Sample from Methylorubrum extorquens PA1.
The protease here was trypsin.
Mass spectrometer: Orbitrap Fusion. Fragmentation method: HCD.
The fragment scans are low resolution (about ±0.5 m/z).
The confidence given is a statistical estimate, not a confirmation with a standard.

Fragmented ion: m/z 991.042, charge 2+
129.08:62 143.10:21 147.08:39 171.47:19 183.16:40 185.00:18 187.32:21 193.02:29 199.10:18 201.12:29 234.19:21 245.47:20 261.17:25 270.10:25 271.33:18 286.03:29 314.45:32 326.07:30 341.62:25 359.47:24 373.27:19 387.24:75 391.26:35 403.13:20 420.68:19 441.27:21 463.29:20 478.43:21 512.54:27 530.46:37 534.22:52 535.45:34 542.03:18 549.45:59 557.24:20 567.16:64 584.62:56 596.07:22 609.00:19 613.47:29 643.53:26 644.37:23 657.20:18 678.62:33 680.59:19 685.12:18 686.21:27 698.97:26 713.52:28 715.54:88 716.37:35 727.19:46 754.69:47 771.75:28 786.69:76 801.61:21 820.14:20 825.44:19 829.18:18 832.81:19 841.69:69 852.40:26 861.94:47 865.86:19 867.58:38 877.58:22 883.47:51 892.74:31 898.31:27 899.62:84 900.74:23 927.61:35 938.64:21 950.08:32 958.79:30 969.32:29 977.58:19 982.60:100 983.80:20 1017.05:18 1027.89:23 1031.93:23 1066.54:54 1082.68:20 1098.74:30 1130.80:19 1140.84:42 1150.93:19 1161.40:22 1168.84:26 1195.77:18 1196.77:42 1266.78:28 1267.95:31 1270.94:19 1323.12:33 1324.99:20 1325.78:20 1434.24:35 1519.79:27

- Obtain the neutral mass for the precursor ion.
  It is 1980.069 Da, since (m/z − 1.00728) × 2 gives that value.

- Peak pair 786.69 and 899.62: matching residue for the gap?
  Between the peaks lies a gap of 112.93, matching leucine or isoleucine (L/I), for which the residue mass is 113.08.

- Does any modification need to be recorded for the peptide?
  No, none.

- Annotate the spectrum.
  y3 +VLK (359.47); y5 +GN (530.46); y7 +GQ (715.54); y8 +A (786.69); y9 +L (899.62); y11 +QL (1140.84); b3 +KYV (391.26); b4 +S (478.43); b5 +A (549.45); b9 (1082.68); b9++ (542.03); b10 +L (1195.77); b11 +A (1266.78); y5-H2O (512.54); b3-H2O (373.27); y7 M+1 (716.37); y9 M+1 (900.74)

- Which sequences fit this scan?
  - KYVSAYEQLLAGQGNVLK | very strong, 99%

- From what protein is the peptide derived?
  Putative glycosyl transferase (TK0001_4369, A0A1P8QW98), residues 331 to 348; number of other genes with the same peptide: 1.